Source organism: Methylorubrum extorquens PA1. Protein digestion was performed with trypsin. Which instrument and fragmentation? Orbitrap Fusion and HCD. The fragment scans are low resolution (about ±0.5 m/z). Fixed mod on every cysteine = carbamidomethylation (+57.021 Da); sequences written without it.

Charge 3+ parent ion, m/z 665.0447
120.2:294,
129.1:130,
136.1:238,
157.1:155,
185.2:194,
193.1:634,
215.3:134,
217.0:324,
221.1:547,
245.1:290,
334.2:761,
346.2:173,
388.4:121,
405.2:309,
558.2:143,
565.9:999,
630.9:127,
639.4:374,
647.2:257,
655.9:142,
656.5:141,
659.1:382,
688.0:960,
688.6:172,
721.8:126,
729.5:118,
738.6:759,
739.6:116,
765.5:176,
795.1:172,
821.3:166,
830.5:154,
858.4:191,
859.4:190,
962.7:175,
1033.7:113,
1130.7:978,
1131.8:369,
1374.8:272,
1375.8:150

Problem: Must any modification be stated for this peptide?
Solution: No reportable modification.

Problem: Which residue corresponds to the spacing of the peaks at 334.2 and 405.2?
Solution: The spacing of 71.0 matches alanine (A), whose residue mass is 71.0.

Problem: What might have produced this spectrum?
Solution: GYLAITPFPAGAEFGILKK - very high, 99%

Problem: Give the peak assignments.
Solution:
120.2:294 [imm(F)],
129.1:130 [y1-H2O],
136.1:238 [imm(Y)],
157.1:155 [none],
185.2:194 [none],
193.1:634 [a2],
215.3:134 [none],
217.0:324 [none],
221.1:547 [b2],
245.1:290 [none],
334.2:761 [b3],
346.2:173 [none],
388.4:121 [y3],
405.2:309 [b4],
558.2:143 [none],
565.9:999 [y11²⁺],
630.9:127 [y12-NH3²⁺ or y12-H2O²⁺],
639.4:374 [y12²⁺],
647.2:257 [none],
655.9:142 [none],
656.5:141 [none],
659.1:382 [precursor-H2O³⁺],
688.0:960 [y13²⁺],
688.6:172 [none],
721.8:126 [none],
729.5:118 [y14-H2O²⁺],
738.6:759 [y14²⁺],
739.6:116 [none],
765.5:176 [none],
795.1:172 [y15²⁺],
821.3:166 [none],
830.5:154 [y16²⁺],
858.4:191 [none],
859.4:190 [none],
962.7:175 [y9],
1033.7:113 [y10],
1130.7:978 [y11],
1131.8:369 [y11+i],
1374.8:272 [y13],
1375.8:150 [y13+i]

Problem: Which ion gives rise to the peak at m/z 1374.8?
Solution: The peak at m/z 1374.8 is the ion y13, which here means the last 13 residues (PFPAGAEFGILKK), charge 1+.

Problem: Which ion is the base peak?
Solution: The annotation at m/z 565.9 is y11²⁺, which stands for the last 11 residues (PAGAEFGILKK), charge 2+.

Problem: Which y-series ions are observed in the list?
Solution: y3, y9, y10, y11, y12, y13, y14, y15 and y16.

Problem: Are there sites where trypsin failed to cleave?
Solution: missed=1; after K18.